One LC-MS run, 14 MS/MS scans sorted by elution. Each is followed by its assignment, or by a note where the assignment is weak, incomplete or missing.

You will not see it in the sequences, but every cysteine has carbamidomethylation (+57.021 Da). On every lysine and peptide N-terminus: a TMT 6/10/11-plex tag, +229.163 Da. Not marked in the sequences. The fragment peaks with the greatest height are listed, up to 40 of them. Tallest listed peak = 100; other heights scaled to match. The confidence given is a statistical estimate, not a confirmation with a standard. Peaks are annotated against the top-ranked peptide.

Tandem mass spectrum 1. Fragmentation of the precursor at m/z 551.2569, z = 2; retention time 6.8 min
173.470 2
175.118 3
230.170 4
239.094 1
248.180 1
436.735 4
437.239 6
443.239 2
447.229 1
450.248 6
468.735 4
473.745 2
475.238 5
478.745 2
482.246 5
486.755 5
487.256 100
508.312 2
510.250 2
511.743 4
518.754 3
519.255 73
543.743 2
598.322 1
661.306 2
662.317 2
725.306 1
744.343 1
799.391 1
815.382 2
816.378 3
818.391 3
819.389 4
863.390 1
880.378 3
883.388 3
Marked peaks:
mz,ion
175.12,y1
230.17,cleaved tag
447.23,y4
519.26,precursor-CH4SO²⁺
661.31,y6-CH4SO
662.32,b4-CH4SO
725.31,y6
863.39,b6-CH4SO
Proposed peptide: M[Oxidation]MM[Oxidation]ASNR (prob. 0.55) or M[Oxidation]M[Oxidation]MASNR (prob. 0.35)

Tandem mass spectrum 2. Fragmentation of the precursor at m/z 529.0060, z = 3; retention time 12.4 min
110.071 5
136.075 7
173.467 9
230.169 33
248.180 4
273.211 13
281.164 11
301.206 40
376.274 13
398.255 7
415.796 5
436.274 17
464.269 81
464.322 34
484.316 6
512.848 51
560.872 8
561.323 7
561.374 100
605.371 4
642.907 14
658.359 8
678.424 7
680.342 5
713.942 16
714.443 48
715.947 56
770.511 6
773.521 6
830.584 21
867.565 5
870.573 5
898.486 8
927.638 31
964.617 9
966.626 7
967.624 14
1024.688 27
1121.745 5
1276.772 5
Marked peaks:
mz,ion
136.08,imm. Y
230.17,cleaved tag
273.21,a1
301.21,b1
376.27,y1
415.80,y3²⁺
436.27,a2
464.27,b2
464.32,y4²⁺
512.85,y5²⁺
561.32,b3
561.37,y6²⁺
605.37,b7²⁺
642.91,y7²⁺
830.58,y3
927.64,y4
1024.69,y5
1121.75,y6
Proposed peptide: AYPPPPKK (prob. 0.99)

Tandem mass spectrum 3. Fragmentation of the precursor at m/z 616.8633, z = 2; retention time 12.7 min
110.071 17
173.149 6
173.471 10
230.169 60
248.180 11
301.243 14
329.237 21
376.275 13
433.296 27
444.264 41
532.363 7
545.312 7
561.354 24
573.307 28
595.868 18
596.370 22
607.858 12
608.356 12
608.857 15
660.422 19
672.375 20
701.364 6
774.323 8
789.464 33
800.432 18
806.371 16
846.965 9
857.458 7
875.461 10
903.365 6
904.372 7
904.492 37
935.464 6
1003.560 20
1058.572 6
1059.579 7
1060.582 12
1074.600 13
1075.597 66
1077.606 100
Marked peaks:
mz,ion
230.17,cleaved tag
301.24,a1
329.24,b1
376.28,y1
433.30,y2
444.26,b2
545.31,a3
561.35,y3
573.31,b3
607.86,precursor-H2O²⁺
608.36,precursor-NH3²⁺
608.86,precursor-NH3²⁺+i
660.42,y4
672.38,b4
789.46,y5
800.43,b5
857.46,b6
904.49,y6
Proposed peptide: VDEVQGK (prob. 0.99)

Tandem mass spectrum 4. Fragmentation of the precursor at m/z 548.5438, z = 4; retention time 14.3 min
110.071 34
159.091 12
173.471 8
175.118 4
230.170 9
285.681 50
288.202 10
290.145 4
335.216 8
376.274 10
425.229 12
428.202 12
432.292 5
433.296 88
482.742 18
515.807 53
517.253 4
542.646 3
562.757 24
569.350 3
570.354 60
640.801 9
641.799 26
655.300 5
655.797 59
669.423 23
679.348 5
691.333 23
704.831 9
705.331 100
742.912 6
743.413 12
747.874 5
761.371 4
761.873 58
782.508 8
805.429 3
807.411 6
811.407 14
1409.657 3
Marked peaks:
mz,ion
110.07,imm. H
159.09,imm. W
230.17,cleaved tag
285.68,y3²⁺
335.22,y4²⁺
376.27,y1
425.23,b5²⁺
433.30,y2
482.74,b6²⁺
562.76,b7²⁺
570.35,y3
655.80,b8²⁺
669.42,y4
705.33,b9²⁺
761.87,b10²⁺
782.51,y5
811.41,b11²⁺
1409.66,b9
Proposed peptide: HNRPDDCWVIVHGK (prob. 0.99)

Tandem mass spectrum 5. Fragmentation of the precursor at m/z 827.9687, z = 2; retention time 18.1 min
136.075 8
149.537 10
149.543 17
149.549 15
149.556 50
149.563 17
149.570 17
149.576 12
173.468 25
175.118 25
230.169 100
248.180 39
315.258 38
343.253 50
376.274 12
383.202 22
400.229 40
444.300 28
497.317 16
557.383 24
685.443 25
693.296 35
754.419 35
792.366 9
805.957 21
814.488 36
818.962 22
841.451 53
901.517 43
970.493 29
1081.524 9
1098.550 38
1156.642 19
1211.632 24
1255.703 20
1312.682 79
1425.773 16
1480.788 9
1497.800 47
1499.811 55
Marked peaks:
mz,ion
175.12,y1
230.17,cleaved tag
315.26,a1
343.25,b1
383.20,y4-NH3
400.23,y4
444.30,b2
557.38,b3
685.44,b4
754.42,y8
814.49,b5
818.96,precursor-H2O²⁺
841.45,y9
901.52,b6
970.49,y10
1081.52,y11-NH3
1098.55,y11
1156.64,b9
1211.63,y12
1255.70,b10
1312.68,y13
Proposed peptide: ITLQESPGTVPAGR (prob. 0.99)

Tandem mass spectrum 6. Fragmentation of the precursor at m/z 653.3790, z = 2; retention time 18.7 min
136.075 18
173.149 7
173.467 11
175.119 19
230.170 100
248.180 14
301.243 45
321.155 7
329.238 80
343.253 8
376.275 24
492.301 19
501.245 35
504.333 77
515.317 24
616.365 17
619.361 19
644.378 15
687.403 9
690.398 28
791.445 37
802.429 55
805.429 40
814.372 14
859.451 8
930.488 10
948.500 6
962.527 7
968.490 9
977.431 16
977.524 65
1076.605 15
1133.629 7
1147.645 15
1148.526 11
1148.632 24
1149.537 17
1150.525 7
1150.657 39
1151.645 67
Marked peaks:
mz,ion
230.17,cleaved tag
301.24,a1
329.24,b1
376.28,y1
504.33,y3
515.32,b2
616.37,b3
619.36,y4
644.38,precursor-H2O²⁺
687.40,b4
690.40,y5
791.45,y6
802.43,b5
859.45,b6
930.49,b7
977.52,y7
Proposed peptide: VWTADGAK (prob. 0.99)
Probable co-eluting peptide: VYPTDYYR (2+), giving y1 175.12, b2 492.30, y3 501.25, b5 805.43, y6 814.37, b6 968.49, y7 977.43

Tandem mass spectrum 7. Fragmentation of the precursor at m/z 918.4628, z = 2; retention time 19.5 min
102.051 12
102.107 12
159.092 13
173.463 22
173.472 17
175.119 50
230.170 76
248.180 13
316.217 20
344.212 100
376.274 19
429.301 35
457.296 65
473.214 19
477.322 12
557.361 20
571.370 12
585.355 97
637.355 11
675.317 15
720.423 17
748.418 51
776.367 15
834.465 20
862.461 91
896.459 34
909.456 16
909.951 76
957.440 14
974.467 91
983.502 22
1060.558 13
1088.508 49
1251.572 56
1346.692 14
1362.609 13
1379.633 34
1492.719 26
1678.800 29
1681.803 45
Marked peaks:
mz,ion
159.09,imm. W
175.12,y1
230.17,cleaved tag
316.22,a1
344.21,b1
429.30,a2
457.30,b2
473.21,y3-NH3
557.36,a3
585.36,b3
675.32,y5
720.42,a4
748.42,b4
776.37,y6
834.47,a5
862.46,b5
909.46,precursor-H2O²⁺
909.95,precursor-NH3²⁺
957.44,y8-NH3
974.47,y8
1060.56,b7
1088.51,y9
1251.57,y10
1346.69,b10
1362.61,y11-NH3
1379.63,y11
1492.72,y12
Proposed peptide: NLQYNPTTGQWER (prob. 0.99)

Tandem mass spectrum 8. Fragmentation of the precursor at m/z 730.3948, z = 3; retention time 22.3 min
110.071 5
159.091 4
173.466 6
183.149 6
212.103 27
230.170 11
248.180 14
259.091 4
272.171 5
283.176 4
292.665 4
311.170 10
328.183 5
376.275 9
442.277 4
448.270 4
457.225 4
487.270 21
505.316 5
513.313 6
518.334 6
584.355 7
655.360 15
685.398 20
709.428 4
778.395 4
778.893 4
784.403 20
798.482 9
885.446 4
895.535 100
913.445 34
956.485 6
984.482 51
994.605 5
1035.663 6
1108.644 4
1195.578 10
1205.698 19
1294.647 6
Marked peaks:
mz,ion
212.10,int(PN)
230.17,cleaved tag
259.09,int(EE)
272.17,y2
311.17,int(PNV)
442.28,y4
448.27,y9²⁺
487.27,b2
513.31,y5
584.36,y6
655.36,b4
685.40,y7
784.40,b5
798.48,y8
885.45,a6
895.54,y9
913.45,b6
956.49,a7
984.48,b7
994.61,y10
1108.64,y11
1195.58,b9
1205.70,y12
1294.65,b10
Proposed peptide: EQPAEEAPNVPLTAAGLPR (prob. 0.99)

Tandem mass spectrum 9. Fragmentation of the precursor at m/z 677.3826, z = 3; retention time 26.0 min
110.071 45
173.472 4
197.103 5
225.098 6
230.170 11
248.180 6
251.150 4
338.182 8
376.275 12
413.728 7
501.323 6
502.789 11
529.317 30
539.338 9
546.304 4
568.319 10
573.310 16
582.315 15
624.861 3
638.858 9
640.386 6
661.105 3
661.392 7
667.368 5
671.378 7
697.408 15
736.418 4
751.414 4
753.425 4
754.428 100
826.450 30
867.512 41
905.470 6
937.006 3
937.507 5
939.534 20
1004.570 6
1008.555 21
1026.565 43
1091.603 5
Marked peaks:
mz,ion
110.07,imm. H
197.10,int(SH-CO)
225.10,int(SH)
230.17,cleaved tag
251.15,int(HL)
338.18,int(LSH)
376.28,y1
501.32,a3
502.79,y7²⁺
529.32,b3
539.34,y2
546.30,y8²⁺
573.31,b9-H2O²⁺
582.32,b9²⁺
638.86,b10²⁺
640.39,y3
667.37,b11²⁺
671.38,precursor-H2O³⁺
697.41,y4
736.42,y5-H2O
751.41,y12²⁺
754.43,y5
826.45,b6
867.51,y6
939.53,b7
1004.57,y7
1008.56,b8-H2O
1026.57,b8
1091.60,y8
Proposed peptide: EGIPEALSHLGGTYK (prob. 0.99)

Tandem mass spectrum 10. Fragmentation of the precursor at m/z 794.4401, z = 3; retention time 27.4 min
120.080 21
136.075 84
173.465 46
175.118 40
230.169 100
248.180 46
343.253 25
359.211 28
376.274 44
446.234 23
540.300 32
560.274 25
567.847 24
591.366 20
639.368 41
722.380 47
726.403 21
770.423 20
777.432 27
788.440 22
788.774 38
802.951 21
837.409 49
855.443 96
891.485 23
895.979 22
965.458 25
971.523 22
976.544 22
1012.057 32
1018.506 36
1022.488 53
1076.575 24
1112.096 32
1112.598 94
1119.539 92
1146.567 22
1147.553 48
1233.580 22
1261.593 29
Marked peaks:
mz,ion
120.08,imm. F
230.17,cleaved tag
359.21,b1
376.27,y1
567.85,y7²⁺
591.37,y4
770.42,y10²⁺
777.43,y6
788.44,precursor-H2O³⁺
788.77,precursor-NH3³⁺
802.95,b10²⁺
891.49,y12²⁺
895.98,b12²⁺
971.52,b7
976.54,y14²⁺
1012.06,y15²⁺
Proposed peptide: EAGLLEEFEKGETGGK (prob. 0.99)
Probable co-eluting peptide: YFVSEYENPGQDYIEAAR (3+), giving y1 175.12, y4 446.23, b2 540.30, b3 639.37, y6 722.38, b4 726.40, y7 837.41, b5 855.44, b6 1018.51, y9 1022.49, y10 1119.54, b7 1147.55, y11 1233.58, b8 1261.59

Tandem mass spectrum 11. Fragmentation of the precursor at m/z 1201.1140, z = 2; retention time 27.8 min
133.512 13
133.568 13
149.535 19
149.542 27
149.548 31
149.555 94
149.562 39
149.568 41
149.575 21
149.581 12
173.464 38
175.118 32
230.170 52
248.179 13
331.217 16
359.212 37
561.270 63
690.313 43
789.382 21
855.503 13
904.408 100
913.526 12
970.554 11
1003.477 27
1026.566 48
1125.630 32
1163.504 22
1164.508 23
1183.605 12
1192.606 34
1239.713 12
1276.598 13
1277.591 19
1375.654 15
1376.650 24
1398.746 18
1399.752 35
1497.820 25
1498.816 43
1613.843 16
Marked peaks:
mz,ion
175.12,y1
230.17,cleaved tag
331.22,a1
359.21,b1
561.27,b3
690.31,b4
789.38,b5
855.50,y9
904.41,b6
1003.48,b7
1026.57,y12
1125.63,y13
1163.50,b8
1164.51,b8+i
1192.61,precursor-NH3²⁺
1276.60,b9
1277.59,b9+i
1375.65,b10
1376.65,b10+i
1398.75,y15
1497.82,y16
1498.82,y16+i
Proposed peptide: ESDEVDVCIVGGGPAGLSAAIR (prob. 0.99)

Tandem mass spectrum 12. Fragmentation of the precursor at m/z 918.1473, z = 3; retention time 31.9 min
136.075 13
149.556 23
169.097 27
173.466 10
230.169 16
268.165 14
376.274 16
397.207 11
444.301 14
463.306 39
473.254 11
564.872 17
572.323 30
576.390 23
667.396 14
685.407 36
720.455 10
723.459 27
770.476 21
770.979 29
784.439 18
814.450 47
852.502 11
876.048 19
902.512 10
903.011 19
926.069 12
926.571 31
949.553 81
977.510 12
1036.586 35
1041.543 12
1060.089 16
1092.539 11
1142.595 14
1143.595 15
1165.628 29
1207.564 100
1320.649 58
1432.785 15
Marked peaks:
mz,ion
136.08,imm. Y
169.10,int(PA)
230.17,cleaved tag
268.17,int(PAV)
376.27,y1
397.21,int(DLPA)
463.31,y2
473.25,b2
572.32,b3
576.39,y3
667.40,b4-H2O
685.41,b4
723.46,y4
814.45,b5
852.50,y5
949.55,y6
977.51,b6
1036.59,y7
1092.54,b7
1165.63,y8
1207.56,b8
1320.65,b9
1432.79,y11
Proposed peptide: DQVIEYDDLPAVESPEFLSK (prob. 0.99)

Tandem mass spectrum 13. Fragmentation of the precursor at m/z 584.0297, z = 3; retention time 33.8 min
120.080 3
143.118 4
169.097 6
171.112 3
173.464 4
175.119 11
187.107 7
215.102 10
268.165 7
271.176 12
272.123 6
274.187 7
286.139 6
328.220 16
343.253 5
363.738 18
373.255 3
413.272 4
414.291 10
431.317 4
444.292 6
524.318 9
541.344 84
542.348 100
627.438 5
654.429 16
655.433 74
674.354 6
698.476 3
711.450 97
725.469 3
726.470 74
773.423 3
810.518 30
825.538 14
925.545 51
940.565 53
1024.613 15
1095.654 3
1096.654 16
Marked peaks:
mz,ion
143.12,int(AV-CO)
169.10,int(PA)
171.11,int(AV)
175.12,y1
187.11,int(VD-CO)
215.10,int(VD)
268.17,int(GLP)
271.18,y5²⁺
272.12,int(DVG)
274.19,y2
286.14,int(AVD)
343.25,b1
373.26,y3
414.29,b2
444.29,y4
524.32,y5-NH3
541.34,y5
542.35,b3
627.44,a4
654.43,y6
655.43,b4
698.48,a5
711.45,y7
726.47,b5
810.52,y8
825.54,b6
925.55,y9
940.57,b7
1024.61,y10
1095.65,y11
1096.65,b9
Proposed peptide: LAQLAVDVGLPAVVR (prob. 0.99)

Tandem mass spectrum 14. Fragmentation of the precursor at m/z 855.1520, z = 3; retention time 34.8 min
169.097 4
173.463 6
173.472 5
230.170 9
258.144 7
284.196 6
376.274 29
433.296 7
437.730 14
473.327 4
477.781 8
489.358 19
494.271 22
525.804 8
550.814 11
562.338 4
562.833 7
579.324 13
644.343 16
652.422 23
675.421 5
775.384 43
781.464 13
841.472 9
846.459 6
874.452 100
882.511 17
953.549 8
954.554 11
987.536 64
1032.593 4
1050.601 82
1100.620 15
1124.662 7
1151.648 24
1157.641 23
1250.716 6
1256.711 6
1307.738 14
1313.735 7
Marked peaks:
mz,ion
169.10,int(PA)
230.17,cleaved tag
258.14,int(GVT)
284.20,int(ILG)
376.27,y1
489.36,y2
525.80,y7²⁺
644.34,b4
652.42,y3
775.38,b5
781.46,y4
846.46,a6
874.45,b6
882.51,y5
953.55,y6
987.54,b7
1032.59,y7-H2O
1050.60,y7
1100.62,b8
1151.65,y8
1157.64,b9
1250.72,y9
1256.71,b10
1307.74,y10
1313.74,b11
Proposed peptide: LDADMVILGVGVTPATEYLK (prob. 0.99)

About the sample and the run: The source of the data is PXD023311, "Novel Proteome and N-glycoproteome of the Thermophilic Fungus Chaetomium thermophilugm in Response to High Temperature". organism=Thermochaetoides thermophila. Conditions of this sample: strain: CGMCC 3.17990; material: mycelium; medium: CCM medium; time: 3 days growth; temperature: 30, 50 and 55 °C mixed in one TMT set; fraction: 8. The digestion used trypsin. Spectra from Q Exactive Plus, fragmentation method HCD.